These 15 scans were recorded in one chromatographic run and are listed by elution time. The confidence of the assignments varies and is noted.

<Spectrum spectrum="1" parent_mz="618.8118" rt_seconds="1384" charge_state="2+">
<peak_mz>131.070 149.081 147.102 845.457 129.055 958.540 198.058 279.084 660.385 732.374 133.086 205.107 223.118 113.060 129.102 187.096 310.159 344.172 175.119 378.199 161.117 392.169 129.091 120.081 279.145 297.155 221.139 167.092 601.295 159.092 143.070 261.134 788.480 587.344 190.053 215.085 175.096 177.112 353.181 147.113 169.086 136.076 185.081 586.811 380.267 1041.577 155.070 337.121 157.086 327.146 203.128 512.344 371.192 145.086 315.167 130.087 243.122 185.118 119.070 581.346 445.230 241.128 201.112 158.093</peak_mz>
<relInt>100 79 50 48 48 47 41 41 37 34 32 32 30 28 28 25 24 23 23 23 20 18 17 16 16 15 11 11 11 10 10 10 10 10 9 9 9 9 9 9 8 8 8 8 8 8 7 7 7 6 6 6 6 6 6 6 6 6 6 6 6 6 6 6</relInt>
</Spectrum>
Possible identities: {"M(ox)MILK(bio)SSGK": "45%", "MM(ox)ILK(bio)SSGK": "45%"}
Precursor neutral mass: 1235.609 Da
Matched peaks for the leading candidate:
- y1-H2O, 129.102
- y1-NH3, 130.087
- y1, 147.113
- b2-CH4SO, 215.085
- b2, 279.084
- y4, 378.199
- b3, 392.169
- parent-CH4SO++, 586.811
- y5, 732.374
- y6, 845.457
- y7, 958.540

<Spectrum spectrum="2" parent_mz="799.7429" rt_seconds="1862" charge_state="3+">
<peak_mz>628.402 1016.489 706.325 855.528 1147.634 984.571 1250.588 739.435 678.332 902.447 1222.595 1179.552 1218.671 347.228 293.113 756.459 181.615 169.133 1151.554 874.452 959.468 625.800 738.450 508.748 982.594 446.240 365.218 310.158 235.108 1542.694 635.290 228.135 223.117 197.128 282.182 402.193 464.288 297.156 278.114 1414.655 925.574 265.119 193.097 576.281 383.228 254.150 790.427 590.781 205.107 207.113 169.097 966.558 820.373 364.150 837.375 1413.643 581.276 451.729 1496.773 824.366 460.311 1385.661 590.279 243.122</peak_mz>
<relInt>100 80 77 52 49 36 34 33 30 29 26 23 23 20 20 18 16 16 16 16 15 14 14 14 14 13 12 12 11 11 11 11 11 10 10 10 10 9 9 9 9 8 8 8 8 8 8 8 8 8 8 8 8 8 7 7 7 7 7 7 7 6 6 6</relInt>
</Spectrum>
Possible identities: {"SRGGYGGAPVGGYAYQ(deam)VQPALTVK": "99%"}
Precursor neutral mass: 2396.207 Da
Matched peaks:
- AP internal, 169.097
- PV-CO internal, 169.133
- PV internal, 197.128
- YA-CO internal, 207.113
- VQ internal, 228.135
- YA internal, 235.108
- PVG internal, 254.150
- YQ(deam)-CO internal, 265.119
- GGY internal, 278.114
- PAL internal, 282.182
- YQ(deam) internal, 293.113
- QPA internal, 297.156
- y3, 347.228
- AYQ(deam) internal, 364.150
- PALT internal, 383.228
- b9++, 402.193
- b10++, 451.729
- y4, 460.311
- b12++, 508.748
- b13-H2O++, 581.276
- b13++, 590.279
- b13++ iso1, 590.781
- b14++, 625.800
- y6, 628.402
- b7, 635.290
- a8, 678.332
- b8, 706.325
- y7-H2O, 738.450
- y7-NH3, 739.435
- y7, 756.459
- y8, 855.528
- a10, 874.452
- b10, 902.447
- b11, 959.468
- y9-H2O, 966.558
- y9, 984.571
- b12, 1016.489
- y10, 1147.634
- a13, 1151.554
- b13, 1179.552
- y11, 1218.671
- a14, 1222.595
- b14, 1250.588
- a15, 1385.661
- b15, 1413.643
- b15 iso1, 1414.655
- b16, 1542.694

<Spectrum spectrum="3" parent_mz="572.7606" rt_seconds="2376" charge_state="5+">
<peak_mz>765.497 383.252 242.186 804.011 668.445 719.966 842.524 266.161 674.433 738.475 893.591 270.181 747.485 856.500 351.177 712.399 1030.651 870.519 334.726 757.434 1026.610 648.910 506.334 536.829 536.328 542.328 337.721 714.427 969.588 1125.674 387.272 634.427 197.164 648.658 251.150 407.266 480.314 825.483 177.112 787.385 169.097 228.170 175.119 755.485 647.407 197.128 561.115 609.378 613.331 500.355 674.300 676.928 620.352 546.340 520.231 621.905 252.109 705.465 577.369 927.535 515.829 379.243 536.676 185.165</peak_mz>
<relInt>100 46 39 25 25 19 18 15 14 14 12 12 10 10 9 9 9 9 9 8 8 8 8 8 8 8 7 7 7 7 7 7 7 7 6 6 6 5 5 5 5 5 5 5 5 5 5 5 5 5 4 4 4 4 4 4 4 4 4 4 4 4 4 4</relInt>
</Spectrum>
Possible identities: {"(cam)-VLVNHPPLVVKPAPVVLHKPPAIVLR": "65%", "none of these": "35%"}
Precursor neutral mass: 2858.767 Da
Matched peaks:
- PA internal, 169.097
- y1, 175.119
- PV internal, 197.128
- VK internal, 228.170
- a2, 242.186
- LH internal, 251.150
- NH internal, 252.109
- HK internal, 266.161
- b2, 270.181
- y6++, 334.726
- VNH internal, 351.177
- LHK internal, 379.243
- y7++, 383.252
- y3, 387.272
- PPLV internal, 407.266
- y13+++, 480.314
- y4, 500.355
- PPLVV internal, 506.334
- y9++, 515.829
- PVVLH internal, 546.340
- PAPVVL internal, 577.369
- b5, 620.352
- y11++, 621.905
- PPLVVK internal, 634.427
- y6, 668.445
- PVVLHK internal, 674.433
- y13++, 719.966
- y21+++, 747.485
- y14++, 755.485
- y7, 765.497
- y15++, 804.011
- y8, 893.591
- b8, 927.535
- b9, 1026.610
- y9, 1030.651
- b10, 1125.674

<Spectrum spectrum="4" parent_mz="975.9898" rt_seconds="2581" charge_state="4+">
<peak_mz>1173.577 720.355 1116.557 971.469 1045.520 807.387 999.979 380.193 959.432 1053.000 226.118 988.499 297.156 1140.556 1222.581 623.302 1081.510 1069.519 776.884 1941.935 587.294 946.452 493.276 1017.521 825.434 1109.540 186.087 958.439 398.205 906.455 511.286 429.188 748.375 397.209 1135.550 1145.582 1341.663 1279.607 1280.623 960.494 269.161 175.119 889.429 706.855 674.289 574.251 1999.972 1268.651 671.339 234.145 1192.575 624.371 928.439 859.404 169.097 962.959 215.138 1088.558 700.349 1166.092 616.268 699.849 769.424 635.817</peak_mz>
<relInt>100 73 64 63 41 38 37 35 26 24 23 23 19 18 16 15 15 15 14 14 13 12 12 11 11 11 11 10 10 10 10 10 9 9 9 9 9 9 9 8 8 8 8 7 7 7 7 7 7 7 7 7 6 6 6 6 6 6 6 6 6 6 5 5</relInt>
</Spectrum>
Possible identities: {"(cam)-AGYGPRWTVQPAGATLLYPGQNNYKAYVSPPEYSK": "55%", "none of these": "45%"}
Precursor neutral mass: 3899.930 Da
Matched peaks:
- PA internal, 169.097
- b2, 186.087
- TL internal, 215.138
- QP internal, 226.118
- y2, 234.145
- QPA internal, 297.156
- y3, 397.209
- PAGAT internal, 398.205
- PAGATL internal, 511.286
- PPEYS internal, 574.251
- b10++, 587.294
- y5, 623.302
- b11++, 635.817
- b12++, 671.339
- PGQNNY internal, 674.289
- b13++, 699.849
- b13++ iso1, 700.349
- y6, 720.355
- b15-H2O++, 776.884
- y7, 807.387
- y8-NH3, 889.429
- y8, 906.455
- b8-H2O, 928.439
- b8, 946.452
- y17-NH3++, 962.959
- y17++, 971.469
- a9, 1017.521
- b9, 1045.520
- y18++, 1053.000
- y9, 1069.519
- y19++, 1109.540
- y10, 1140.556
- a10, 1145.582
- y20++, 1166.092
- b10, 1173.577
- y11, 1268.651
- b12, 1341.663
- y17, 1941.935

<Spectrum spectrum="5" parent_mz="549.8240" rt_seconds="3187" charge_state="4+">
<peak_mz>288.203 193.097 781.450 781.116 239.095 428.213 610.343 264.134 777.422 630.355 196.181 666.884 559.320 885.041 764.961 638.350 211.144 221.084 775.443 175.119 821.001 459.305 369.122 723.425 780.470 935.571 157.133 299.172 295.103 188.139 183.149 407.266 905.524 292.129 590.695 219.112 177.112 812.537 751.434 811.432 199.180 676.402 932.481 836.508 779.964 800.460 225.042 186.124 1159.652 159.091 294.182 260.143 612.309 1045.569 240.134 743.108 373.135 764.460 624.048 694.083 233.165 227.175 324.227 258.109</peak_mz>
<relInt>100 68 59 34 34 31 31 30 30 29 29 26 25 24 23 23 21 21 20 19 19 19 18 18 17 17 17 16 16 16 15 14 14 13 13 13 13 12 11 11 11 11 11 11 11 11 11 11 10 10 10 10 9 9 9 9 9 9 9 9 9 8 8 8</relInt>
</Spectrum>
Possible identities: {"(cam)-LQEPLLLLGKEKFAGVDIR": "70%", "none of these": "30%"}
Precursor neutral mass: 2195.267 Da
Matched peaks:
- y1, 175.119
- y2, 288.203
- b2, 299.172
- PLL internal, 324.227
- b3, 428.213
- y5, 559.320
- y11++, 610.343
- y6, 630.355
- b5, 638.350
- y12++, 666.884
- y13++, 723.425
- b6, 751.434
- b13-NH3++, 775.443
- y7, 777.422
- y14++, 779.964
- y14++ iso1, 780.470
- y15++, 836.508
- y16++, 885.041
- y8, 905.524

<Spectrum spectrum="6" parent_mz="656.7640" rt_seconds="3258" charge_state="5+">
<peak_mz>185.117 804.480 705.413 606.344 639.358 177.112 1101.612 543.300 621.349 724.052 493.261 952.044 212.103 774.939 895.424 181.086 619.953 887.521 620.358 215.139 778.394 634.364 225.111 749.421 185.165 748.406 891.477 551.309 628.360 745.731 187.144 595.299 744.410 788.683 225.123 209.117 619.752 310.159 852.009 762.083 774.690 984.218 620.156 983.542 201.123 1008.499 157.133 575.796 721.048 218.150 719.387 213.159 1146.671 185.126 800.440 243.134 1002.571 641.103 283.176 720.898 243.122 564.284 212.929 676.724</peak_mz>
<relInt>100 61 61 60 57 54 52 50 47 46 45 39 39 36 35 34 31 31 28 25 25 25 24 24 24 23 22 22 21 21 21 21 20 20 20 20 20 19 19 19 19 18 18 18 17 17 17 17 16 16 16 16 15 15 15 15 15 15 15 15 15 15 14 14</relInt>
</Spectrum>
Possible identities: {"GAGTIDASHAAAIAAVEAATKAK(cam)ASAIVVITTSGK": "20%", "GAGTIDASHAAAIAAVEAATK(cam)AKASAIVVITTSGK": "20%", "none of these": "60%"}
Precursor neutral mass: 3278.784 Da
Matched peaks for the leading candidate:
- y5, 493.261
- b14-H2O++, 595.299
- y6, 606.344
- y7, 705.413
- y8, 804.480
- y17++, 852.009
- y18++, 887.521
- y19++, 952.044
- y12, 1146.671

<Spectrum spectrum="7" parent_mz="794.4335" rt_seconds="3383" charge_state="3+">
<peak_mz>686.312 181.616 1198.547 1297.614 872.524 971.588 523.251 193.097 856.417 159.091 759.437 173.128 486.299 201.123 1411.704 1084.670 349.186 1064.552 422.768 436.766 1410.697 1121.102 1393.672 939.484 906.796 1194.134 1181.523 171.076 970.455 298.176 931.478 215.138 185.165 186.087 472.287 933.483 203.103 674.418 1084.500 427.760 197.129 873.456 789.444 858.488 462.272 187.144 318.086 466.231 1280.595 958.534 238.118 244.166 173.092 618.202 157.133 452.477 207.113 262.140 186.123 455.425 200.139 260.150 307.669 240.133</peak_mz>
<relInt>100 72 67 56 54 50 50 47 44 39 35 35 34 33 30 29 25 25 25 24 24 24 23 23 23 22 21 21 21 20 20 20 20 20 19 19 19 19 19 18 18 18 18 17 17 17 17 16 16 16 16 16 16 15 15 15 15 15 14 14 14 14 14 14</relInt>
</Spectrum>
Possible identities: {"YK(cam)LPVTIVIVNNNGIYGGFDK": "45%", "(cam)-YKLPVTIVIVNNNGIYGGFDK": "25%", "none of these": "30%"}
Precursor neutral mass: 2380.279 Da
Matched peaks for the leading candidate:
- VT-CO internal, 173.128
- TI-CO internal, 187.144
- PV internal, 197.129
- VT internal, 201.123
- TI internal, 215.138
- y2, 262.140
- PVT internal, 298.176
- b2, 349.186
- b7-H2O++, 427.760
- b7++, 436.766
- b3, 462.272
- y4, 466.231
- b8++, 486.299
- y5, 523.251
- y6, 686.312
- b6, 759.437
- y8, 856.417
- b7, 872.524
- b17++, 958.534
- y9, 970.455
- b8, 971.588
- y10, 1084.500
- b9, 1084.670
- y11-NH3, 1181.523
- y11, 1198.547
- y12-NH3, 1280.595
- y12, 1297.614
- y13-NH3, 1393.672
- y13, 1410.697
- y13 iso1, 1411.704

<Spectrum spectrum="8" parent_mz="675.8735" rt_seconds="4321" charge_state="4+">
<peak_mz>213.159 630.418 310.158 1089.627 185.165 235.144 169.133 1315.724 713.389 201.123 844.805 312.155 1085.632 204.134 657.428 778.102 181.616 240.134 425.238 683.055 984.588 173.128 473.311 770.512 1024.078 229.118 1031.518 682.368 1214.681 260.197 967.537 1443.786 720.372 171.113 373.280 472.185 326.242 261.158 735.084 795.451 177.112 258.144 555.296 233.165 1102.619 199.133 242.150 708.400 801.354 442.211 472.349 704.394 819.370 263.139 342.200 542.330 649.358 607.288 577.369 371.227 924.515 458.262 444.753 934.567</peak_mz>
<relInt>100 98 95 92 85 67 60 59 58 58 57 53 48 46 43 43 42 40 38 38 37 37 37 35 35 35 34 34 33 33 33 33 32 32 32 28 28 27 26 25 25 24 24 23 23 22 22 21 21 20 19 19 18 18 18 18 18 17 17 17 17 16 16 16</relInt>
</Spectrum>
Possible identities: {"IVIFSC(cam)PVDIIQTETK(bio)GTVLIK": "90%"}
From protein: T-complex protein 1 subunit theta (CCT8, Q7K3J0)
Residues: 239-260
Precursor neutral mass: 2699.465 Da
Matched peaks:
- a2, 185.165
- b2, 213.159
- GTV-H2O internal, 240.134
- GTV internal, 258.144
- y2, 260.197
- PVD internal, 312.155
- b3, 326.242
- DII internal, 342.200
- GTVL internal, 371.227
- y3, 373.280
- PVDI internal, 425.238
- C(cam)PVD internal, 472.185
- y4, 472.349
- b4, 473.311
- b5-H2O, 542.330
- y6, 630.418
- y10-H2O++, 649.358
- y11-H2O++, 713.389
- b6, 720.372
- y7, 984.588
- b9, 1031.518
- y8, 1085.632
- y9, 1214.681
- y10, 1315.724
- y11, 1443.786

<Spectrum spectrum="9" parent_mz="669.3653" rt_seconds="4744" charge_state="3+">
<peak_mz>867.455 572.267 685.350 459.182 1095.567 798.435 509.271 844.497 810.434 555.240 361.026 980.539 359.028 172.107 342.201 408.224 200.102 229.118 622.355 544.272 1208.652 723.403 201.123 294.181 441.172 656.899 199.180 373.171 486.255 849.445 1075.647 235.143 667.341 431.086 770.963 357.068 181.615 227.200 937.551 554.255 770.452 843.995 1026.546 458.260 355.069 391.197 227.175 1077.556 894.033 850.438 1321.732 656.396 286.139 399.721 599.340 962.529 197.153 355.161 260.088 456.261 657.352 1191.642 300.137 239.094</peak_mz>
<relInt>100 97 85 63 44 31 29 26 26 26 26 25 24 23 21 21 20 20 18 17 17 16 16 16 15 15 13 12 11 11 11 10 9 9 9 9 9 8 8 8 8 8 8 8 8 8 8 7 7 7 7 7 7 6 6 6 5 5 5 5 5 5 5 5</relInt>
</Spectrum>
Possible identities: {"(cam)-AASGDLIIIDLGSTLTNFK": "55%", "none of these": "45%"}
Precursor neutral mass: 2005.074 Da
Matched peaks:
- a2, 172.107
- LI-CO internal, 199.180
- b2, 200.102
- DL-CO internal, 201.123
- LI internal, 227.175
- DL internal, 229.118
- SGD internal, 260.088
- GDL internal, 286.139
- y2, 294.181
- DLI internal, 342.201
- SGDL internal, 373.171
- y3-NH3, 391.197
- y3, 408.224
- b5-H2O, 441.172
- b5, 459.182
- y4, 509.271
- a6, 544.272
- b6-H2O, 554.255
- b6, 572.267
- y5, 622.355
- a7, 657.352
- b7-H2O, 667.341
- b7, 685.350
- y6, 723.403
- b8, 798.435
- y7, 810.434
- y8-H2O, 849.445
- y8, 867.455
- y9-H2O, 962.529
- y9, 980.539
- b10, 1026.546
- y10-H2O, 1077.556
- y10, 1095.567
- y11, 1208.652
- y12, 1321.732

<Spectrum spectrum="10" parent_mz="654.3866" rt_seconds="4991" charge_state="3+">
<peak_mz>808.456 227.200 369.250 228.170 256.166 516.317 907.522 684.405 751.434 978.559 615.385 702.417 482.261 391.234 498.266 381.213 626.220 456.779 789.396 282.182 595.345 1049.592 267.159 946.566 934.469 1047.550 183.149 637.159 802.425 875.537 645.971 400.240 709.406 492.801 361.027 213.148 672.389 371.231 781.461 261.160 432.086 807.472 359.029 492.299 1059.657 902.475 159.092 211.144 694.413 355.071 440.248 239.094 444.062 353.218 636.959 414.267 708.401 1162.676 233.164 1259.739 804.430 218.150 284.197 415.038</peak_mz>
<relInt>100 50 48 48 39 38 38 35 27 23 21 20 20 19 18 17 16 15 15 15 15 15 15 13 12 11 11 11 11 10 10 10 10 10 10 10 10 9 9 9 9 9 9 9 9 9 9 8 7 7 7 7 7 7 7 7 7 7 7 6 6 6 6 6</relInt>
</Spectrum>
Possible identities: {"(cam)-VVLFVSPLAAVGGVITYAK": "75%", "none of these": "25%"}
Precursor neutral mass: 1960.138 Da
Matched peaks:
- PL-CO internal, 183.149
- PL internal, 211.144
- y2, 218.150
- a2, 228.170
- LF-CO internal, 233.164
- b2, 256.166
- LF internal, 261.160
- PLA internal, 282.182
- PLAA internal, 353.218
- b3, 369.250
- GVIT internal, 371.231
- y3, 381.213
- y4, 482.261
- b4, 516.317
- y5, 595.345
- b5, 615.385
- b6-H2O, 684.405
- y6, 694.413
- b6, 702.417
- y7, 751.434
- b7-H2O, 781.461
- y8, 808.456
- y9, 907.522
- y10, 978.559
- y11, 1049.592
- y12, 1162.676
- y13, 1259.739

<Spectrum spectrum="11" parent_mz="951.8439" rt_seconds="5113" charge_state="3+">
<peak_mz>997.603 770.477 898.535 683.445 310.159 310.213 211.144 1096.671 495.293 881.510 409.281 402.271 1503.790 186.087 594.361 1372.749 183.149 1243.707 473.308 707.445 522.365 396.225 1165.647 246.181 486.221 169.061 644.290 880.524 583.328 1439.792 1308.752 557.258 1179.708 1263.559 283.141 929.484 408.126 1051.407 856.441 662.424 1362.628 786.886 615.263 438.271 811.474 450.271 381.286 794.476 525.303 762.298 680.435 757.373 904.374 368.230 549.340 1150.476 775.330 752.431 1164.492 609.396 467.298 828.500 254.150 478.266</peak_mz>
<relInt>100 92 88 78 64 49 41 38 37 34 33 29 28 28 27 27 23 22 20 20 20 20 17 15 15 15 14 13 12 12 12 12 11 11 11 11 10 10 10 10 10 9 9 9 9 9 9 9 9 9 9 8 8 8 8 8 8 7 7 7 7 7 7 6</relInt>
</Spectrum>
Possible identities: {"GQPLVVLSAMK(bio)MEM(ox)VVQSPLAGVVK": "90%"}
Precursor neutral mass: 2852.510 Da
Matched peaks:
- b2-NH3, 169.061
- PL-CO internal, 183.149
- b2, 186.087
- PL internal, 211.144
- y2, 246.181
- b3, 283.141
- PLV internal, 310.213
- a4, 368.230
- b4, 396.225
- y4, 402.271
- MEM(ox) internal, 408.126
- PLVV internal, 409.281
- QPLV internal, 438.271
- a5, 467.298
- y5, 473.308
- b5-NH3, 478.266
- MK(bio) internal, 486.221
- b5, 495.293
- PLVVL internal, 522.365
- AMK(bio) internal, 557.258
- b6, 594.361
- PLVVLS internal, 609.396
- K(bio)ME internal, 615.263
- SAMK(bio) internal, 644.290
- y7, 683.445
- b7, 707.445
- K(bio)MEM(ox) internal, 762.298
- y8, 770.477
- b8, 794.476
- y9-H2O, 880.524
- y9-NH3, 881.510
- y9, 898.535
- y15++, 929.484
- y10, 997.603
- y11, 1096.671
- y12-CH4SO, 1179.708
- y12, 1243.707
- y13-CH4SO, 1308.752
- y13, 1372.749
- y14-CH4SO, 1439.792
- y14, 1503.790

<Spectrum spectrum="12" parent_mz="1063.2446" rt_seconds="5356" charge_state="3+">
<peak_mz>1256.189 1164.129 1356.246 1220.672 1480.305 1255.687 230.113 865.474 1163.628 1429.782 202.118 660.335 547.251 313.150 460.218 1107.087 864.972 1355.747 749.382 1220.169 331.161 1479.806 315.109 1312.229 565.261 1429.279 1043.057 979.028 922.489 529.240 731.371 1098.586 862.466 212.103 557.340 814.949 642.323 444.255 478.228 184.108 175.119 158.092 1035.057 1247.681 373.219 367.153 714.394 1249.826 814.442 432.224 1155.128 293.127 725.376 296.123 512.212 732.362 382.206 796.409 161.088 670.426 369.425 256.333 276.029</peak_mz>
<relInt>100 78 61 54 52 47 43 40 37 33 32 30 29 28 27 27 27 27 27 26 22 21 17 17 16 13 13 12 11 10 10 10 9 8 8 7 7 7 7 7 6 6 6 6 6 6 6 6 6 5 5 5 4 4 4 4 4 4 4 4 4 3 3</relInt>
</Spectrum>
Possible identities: {"(cam)-TATFSIAILQQIDTSIREC(cam)QALILAPTR": "70%", "none of these": "30%"}
Precursor neutral mass: 3186.712 Da
Matched peaks:
- y1-NH3, 158.092
- y1, 175.119
- a2, 202.118
- b2-H2O, 212.103
- b2, 230.113
- b3-H2O, 313.150
- b3, 331.161
- y3, 373.219
- y4, 444.255
- b4-H2O, 460.218
- b4, 478.228
- b5-H2O, 547.251
- y5, 557.340
- b5, 565.261
- b6-H2O, 660.335
- y6, 670.426
- y12++, 714.394
- b7-H2O, 731.371
- b7, 749.382
- y14++, 814.442
- y14++ iso1, 814.949
- b8, 862.466
- y15++, 864.972
- y15++ iso1, 865.474
- y16++, 922.489
- y17++, 979.028
- y18++, 1043.057
- y19++, 1107.087
- y20++, 1163.628
- y20++ iso1, 1164.129
- y21++, 1220.169
- y21++ iso1, 1220.672
- y22++, 1255.687
- y22++ iso1, 1256.189
- y23++, 1312.229
- y24++, 1355.747
- y24++ iso1, 1356.246
- y25++, 1429.279
- y25++ iso1, 1429.782
- y26++, 1479.806
- y26++ iso1, 1480.305

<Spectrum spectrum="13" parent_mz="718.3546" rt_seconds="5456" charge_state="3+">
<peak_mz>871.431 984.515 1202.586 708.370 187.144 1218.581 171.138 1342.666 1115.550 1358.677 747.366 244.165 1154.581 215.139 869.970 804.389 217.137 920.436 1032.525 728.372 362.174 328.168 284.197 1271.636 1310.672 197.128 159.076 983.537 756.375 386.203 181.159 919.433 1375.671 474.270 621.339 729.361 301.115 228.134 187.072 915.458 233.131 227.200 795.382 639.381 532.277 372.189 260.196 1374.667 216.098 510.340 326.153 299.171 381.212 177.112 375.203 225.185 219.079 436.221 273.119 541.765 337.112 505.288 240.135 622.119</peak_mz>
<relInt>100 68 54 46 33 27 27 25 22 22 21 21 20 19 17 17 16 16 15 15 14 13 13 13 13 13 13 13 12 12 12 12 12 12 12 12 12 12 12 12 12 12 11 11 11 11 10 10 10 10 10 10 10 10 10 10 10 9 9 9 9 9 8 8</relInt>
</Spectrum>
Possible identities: not identified
Precursor neutral mass: 2152.042 Da

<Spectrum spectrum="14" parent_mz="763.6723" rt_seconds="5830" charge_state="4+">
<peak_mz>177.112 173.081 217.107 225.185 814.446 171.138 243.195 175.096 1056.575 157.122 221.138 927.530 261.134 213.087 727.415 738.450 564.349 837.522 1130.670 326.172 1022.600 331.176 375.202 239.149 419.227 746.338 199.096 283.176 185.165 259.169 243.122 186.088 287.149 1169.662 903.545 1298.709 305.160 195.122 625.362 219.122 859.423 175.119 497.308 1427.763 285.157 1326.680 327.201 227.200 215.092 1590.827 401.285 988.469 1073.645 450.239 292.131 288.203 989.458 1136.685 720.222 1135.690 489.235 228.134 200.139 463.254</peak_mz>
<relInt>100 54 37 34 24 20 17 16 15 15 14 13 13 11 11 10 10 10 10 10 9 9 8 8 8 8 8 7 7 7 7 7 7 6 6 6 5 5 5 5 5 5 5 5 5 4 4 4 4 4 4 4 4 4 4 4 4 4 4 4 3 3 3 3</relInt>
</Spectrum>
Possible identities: {"LVGQVLGAVGQLPDIYQELEISYYLLR at M+2": "98%"}
From protein: Eukaryotic translation initiation factor 2 subunit 3 (eIF2gamma, Q24208)
Residues: 352-378
Precursor neutral mass: 3050.660 Da (M+2 peak)
Matched peaks:
- y1, 175.119
- a2, 185.165
- GAV internal, 228.134
- VGQ internal, 285.157
- y2, 288.203
- LPD internal, 326.172
- y3, 401.285
- PDIY internal, 489.235
- b5, 497.308
- y4, 564.349
- y5, 727.415
- b8, 738.450
- PDIYQE internal, 746.338
- y6, 814.446
- b9, 837.522
- y7, 927.530
- b11, 1022.600
- y8, 1056.575
- b12, 1135.690
- b12 iso1, 1136.685
- y9, 1169.662
- y10, 1298.709

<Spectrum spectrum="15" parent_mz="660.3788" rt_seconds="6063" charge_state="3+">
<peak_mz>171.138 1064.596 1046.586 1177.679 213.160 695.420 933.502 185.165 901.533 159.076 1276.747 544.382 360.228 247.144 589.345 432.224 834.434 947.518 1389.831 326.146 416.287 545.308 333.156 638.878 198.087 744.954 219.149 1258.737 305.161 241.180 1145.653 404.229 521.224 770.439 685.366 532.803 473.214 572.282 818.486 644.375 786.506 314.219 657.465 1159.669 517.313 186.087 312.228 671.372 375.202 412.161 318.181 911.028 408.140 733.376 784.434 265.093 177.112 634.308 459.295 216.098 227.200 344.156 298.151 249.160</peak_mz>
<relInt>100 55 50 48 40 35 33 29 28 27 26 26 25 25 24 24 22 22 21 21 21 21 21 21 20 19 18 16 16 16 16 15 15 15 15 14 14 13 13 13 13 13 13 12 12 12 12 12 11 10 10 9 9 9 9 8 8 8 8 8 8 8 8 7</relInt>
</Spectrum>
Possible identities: {"GTGGAFVLVLYDEIKK(cam)VL": "70%", "none of these": "30%"}
Precursor neutral mass: 1978.115 Da
Matched peaks:
- b2, 159.076
- GGA internal, 186.087
- b3-H2O, 198.087
- y2-H2O, 213.160
- b3, 216.098
- FV-CO internal, 219.149
- FV internal, 247.144
- VLV internal, 312.228
- KK(cam) internal, 314.219
- AFV internal, 318.181
- b5-H2O, 326.146
- GGAF internal, 333.156
- b5, 344.156
- FVL internal, 360.228
- GAFV internal, 375.202
- YDE internal, 408.140
- y3, 416.287
- FVLV internal, 459.295
- b6-H2O, 473.214
- LYDE internal, 521.224
- y8++, 532.803
- y4, 544.382
- b7-H2O, 572.282
- y9++, 589.345
- y10++, 638.878
- y5, 657.465
- b8-H2O, 685.366
- y11++, 695.420
- y12++, 744.954
- b9-H2O, 784.434
- y6, 786.506
- y13++, 818.486
- y7, 901.533
- y16++, 911.028
- y8-H2O, 1046.586
- y8, 1064.596
- y9-H2O, 1159.669
- y9, 1177.679
- y10-H2O, 1258.737
- y10, 1276.747
- y11, 1389.831

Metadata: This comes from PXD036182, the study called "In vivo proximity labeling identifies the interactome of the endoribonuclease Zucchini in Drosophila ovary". Sample from Drosophila melanogaster. Sample conditions: material: ovary; extract: streptavidin-enriched biotinylated peptides. The proteins were cleaved with trypsin. Instrument = Orbitrap Eclipse; fragmentation = HCD.